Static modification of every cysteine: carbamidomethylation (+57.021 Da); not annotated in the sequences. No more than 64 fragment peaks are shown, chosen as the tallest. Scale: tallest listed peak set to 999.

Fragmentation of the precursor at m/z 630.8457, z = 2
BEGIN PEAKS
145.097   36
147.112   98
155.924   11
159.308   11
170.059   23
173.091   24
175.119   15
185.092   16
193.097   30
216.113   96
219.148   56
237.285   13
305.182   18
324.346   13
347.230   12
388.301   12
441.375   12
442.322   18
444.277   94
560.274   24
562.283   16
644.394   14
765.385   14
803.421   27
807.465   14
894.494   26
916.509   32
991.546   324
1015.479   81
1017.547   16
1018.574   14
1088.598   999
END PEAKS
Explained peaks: y1 at 147.11, y3 at 347.23, y4 at 444.28, y6 at 644.39, y7 at 807.47, y8 at 894.49, y9 at 991.55, y10 at 1088.60, b2 at 173.09, a2 at 145.10, int PS at 185.09
Interpretation: TAPPSYSLPSIK
Chance of being right: 0.99
Other contenders: n/a
Formula: C58H93N13O18
Monoisotopic mass: 1259.6762 Da
Precursor mass error: +0.5 ppm
Share of listed intensity explained: 75%
Bond coverage: 8 of 11
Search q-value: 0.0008
Protein: TOG domain-containing protein (gcn-1, B3CJ34)
Protein's organism: Caenorhabditis elegans
Observed mass: 1259.677 Da

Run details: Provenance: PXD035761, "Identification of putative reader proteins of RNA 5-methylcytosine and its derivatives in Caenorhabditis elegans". The sample was prepared from Caenorhabditis elegans. The sample: material: whole worm lysate, RNA bait pulldown; time: gravid adult; medium: NGM plates with E. coli HB101. Peptides were produced with trypsin as the protease. Spectrometer: Q Exactive. The software merged each recognised isotope cluster into one peak at charge 1.